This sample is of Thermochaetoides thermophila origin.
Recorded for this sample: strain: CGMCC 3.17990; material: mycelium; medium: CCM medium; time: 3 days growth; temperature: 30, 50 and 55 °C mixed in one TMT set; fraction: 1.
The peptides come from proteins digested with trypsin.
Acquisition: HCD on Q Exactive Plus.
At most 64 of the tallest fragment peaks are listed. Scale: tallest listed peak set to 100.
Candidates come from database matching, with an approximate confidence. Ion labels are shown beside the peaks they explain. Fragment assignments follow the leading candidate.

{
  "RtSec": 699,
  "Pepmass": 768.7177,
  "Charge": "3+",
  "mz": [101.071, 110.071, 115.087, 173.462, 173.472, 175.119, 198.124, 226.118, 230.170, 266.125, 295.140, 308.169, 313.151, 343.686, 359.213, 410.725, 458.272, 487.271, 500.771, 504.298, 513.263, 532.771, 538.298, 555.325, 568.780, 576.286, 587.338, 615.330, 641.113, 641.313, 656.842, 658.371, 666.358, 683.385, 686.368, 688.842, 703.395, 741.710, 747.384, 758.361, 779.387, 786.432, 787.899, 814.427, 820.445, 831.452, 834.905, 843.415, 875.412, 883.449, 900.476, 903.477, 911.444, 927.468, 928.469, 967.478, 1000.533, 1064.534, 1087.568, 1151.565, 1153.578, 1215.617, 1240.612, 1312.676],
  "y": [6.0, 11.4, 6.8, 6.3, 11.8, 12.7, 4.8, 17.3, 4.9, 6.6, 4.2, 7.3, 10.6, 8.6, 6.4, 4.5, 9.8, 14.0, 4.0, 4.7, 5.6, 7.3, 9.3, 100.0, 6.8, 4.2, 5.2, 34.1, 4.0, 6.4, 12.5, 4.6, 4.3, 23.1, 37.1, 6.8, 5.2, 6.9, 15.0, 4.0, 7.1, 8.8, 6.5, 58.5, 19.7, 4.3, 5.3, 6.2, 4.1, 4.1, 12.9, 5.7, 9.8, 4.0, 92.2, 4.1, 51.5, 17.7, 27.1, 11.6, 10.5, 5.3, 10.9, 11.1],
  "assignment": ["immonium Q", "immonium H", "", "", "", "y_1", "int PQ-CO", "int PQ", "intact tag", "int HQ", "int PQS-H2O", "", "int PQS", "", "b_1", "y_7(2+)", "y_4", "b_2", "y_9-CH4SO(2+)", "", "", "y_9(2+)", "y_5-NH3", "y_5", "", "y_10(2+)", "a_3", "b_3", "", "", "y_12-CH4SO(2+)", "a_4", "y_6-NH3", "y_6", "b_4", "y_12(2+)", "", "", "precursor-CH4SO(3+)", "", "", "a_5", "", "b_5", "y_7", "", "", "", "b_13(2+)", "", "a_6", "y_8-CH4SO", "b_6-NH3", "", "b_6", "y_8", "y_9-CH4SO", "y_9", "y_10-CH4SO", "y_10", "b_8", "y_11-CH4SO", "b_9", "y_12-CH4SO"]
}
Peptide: [TMT6plex]-EQQAQNPQSPM[Oxidation]HQPPSVR
Probability: 99%
PTMs: a TMT 6/10/11-plex tag on the N-terminus and oxidation on M11
Monoisotopic mass: 2303.1280 Da
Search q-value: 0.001
Species: Chaetomium thermophilum
Observed mass: 2303.131 Da
Stretches of unproven order: P7-Q8, P15-V17